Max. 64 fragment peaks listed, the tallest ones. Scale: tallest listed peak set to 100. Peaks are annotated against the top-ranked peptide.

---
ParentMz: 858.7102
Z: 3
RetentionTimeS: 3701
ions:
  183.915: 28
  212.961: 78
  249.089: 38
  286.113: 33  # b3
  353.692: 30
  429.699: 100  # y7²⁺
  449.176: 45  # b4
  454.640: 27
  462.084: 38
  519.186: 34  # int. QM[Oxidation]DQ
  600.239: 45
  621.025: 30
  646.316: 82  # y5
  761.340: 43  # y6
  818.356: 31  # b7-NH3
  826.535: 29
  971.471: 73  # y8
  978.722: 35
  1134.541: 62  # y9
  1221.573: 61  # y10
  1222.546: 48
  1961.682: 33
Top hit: NGNYC[Propionamide]VLQM[Oxidation]DQSYIPDENEVR
P(correct): 90%
Modifications: propionamide on C5 and oxidation on M9 | Elemental formula: C107H164N30O40S2 | Calculated monoisotopic mass: 2573.1163 Da | From protein: Bifunctional purine biosynthesis protein ATIC (ATIC, Q0VCK0) | Residues: 359-379 | Precursor neutral mass: 2573.109 Da

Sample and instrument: The biological source of the sample is Bos taurus. Conditions of this sample: strain: German Holstein; material: kidney cortex and medulla; medium: total mixed ration, 15% crude protein. The sample was digested using trypsin. Acquisition was done on Q Exactive HF.